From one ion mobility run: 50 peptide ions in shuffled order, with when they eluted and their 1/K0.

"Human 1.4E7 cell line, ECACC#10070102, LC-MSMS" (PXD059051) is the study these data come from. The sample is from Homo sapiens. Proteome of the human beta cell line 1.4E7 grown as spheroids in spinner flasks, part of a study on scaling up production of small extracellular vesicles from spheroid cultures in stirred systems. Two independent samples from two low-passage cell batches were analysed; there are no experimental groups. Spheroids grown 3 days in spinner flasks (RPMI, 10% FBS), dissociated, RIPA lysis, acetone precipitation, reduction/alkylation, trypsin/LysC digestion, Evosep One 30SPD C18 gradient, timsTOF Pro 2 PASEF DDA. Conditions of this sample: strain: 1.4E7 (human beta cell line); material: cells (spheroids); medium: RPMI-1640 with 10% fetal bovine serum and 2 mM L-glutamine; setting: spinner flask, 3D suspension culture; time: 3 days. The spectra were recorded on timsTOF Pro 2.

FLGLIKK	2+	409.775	20.2	0.755
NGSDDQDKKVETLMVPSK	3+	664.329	17.4	0.876
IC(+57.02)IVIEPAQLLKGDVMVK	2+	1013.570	40.4	1.239
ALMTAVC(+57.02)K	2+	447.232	14.3	0.757
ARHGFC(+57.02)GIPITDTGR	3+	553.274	19.1	0.770
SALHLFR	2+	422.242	19.1	0.774
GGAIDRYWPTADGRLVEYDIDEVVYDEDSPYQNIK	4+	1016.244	41.3	1.153
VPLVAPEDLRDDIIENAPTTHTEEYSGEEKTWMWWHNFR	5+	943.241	38.9	1.059
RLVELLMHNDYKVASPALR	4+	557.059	29.9	0.851
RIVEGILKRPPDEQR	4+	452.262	13.5	0.788
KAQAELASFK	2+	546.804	13.0	0.862
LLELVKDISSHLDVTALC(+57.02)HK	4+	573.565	40.1	0.829
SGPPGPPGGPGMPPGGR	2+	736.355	17.4	0.961
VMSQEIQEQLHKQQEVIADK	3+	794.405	25.7	0.995
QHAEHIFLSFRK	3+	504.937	18.4	0.781
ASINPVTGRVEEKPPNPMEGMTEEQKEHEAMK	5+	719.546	21.1	0.962
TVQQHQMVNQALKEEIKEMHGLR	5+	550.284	26.6	0.782
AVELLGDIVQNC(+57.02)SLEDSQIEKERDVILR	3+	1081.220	37.8	1.159
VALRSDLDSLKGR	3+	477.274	17.3	0.806
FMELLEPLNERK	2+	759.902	32.9	1.030
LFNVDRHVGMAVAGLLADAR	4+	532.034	38.8	0.823
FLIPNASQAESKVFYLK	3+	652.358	35.4	0.930
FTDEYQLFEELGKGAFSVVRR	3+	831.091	41.8	1.050
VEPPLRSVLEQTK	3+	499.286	25.9	0.799
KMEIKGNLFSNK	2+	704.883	17.2	1.043
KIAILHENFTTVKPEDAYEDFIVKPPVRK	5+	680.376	32.0	0.956
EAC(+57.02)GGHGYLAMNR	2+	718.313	12.9	0.953
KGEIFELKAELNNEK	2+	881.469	24.9	1.145
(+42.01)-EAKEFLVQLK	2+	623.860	30.3	0.942
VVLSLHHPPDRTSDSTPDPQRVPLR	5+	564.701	18.6	0.879
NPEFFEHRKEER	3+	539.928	9.2	0.764
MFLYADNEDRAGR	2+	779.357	20.2	1.026
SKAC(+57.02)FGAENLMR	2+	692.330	19.3	0.954
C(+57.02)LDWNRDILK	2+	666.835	27.7	0.945
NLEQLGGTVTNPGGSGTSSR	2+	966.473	21.0	1.108
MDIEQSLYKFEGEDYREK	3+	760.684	32.0	0.946
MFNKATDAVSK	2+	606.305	10.0	0.893
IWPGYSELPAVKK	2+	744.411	28.4	1.018
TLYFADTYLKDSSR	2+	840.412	30.0	1.135
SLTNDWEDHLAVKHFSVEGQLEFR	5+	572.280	33.9	0.874
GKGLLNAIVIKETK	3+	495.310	25.0	0.788
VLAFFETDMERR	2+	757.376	32.6	1.032
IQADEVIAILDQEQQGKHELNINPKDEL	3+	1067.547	39.0	1.176
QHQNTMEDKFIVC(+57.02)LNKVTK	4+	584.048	27.8	0.853
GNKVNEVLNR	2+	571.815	10.1	0.868
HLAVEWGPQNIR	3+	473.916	26.2	0.783
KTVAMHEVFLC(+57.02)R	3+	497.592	18.6	0.797
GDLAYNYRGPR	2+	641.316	15.0	0.945
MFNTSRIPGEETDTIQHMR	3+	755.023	23.3	0.943
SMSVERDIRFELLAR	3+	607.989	31.9	0.871